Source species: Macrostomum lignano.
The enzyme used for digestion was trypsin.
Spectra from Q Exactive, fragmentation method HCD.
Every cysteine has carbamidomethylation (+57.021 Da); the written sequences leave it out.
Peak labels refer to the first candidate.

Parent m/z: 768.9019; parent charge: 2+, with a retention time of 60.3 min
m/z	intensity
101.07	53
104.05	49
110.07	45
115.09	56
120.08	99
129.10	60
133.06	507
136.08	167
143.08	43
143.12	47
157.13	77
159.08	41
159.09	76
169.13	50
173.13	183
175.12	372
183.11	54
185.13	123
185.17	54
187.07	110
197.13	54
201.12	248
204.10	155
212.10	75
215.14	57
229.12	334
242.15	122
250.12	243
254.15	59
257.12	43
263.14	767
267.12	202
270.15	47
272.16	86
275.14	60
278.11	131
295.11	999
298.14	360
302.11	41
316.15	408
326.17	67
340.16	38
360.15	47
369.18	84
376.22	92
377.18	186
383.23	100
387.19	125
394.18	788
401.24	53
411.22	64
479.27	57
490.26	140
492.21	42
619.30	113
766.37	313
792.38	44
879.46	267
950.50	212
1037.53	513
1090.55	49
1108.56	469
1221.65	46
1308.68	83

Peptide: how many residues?
It has 14 residues.

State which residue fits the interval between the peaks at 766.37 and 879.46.
The spacing comes out at 113.09. That corresponds to leucine or isoleucine (L/I), residue mass 113.08.

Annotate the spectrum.
175.12 = y1, 377.18 = y3, 490.26 = y4, 619.30 = y5, 766.37 = y6, 879.46 = y7, 950.50 = y8, 1037.53 = y9, 1108.56 = y10, 1221.65 = y11, 1308.68 = y12, 229.12 = b2, 316.15 = b3, 360.15 = y3-NH3, 1090.55 = y10-H2O, 298.14 = b3-H2O, 411.22 = b4-H2O, 201.12 = a2, 157.13 = int. LA-CO, 159.08 = int. AS, 185.13 = int. LA, 254.15 = int. SLA-H2O, 272.16 = int. SLA, 387.19 = int. DSLA, 120.08 = imm. F

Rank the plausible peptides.
- LDSLASALFEISDR (confidence 0.99)

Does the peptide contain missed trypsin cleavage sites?
Zero.

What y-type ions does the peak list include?
y1, y3, y4, y5, y6, y7, y8, y9, y10, y11 and y12.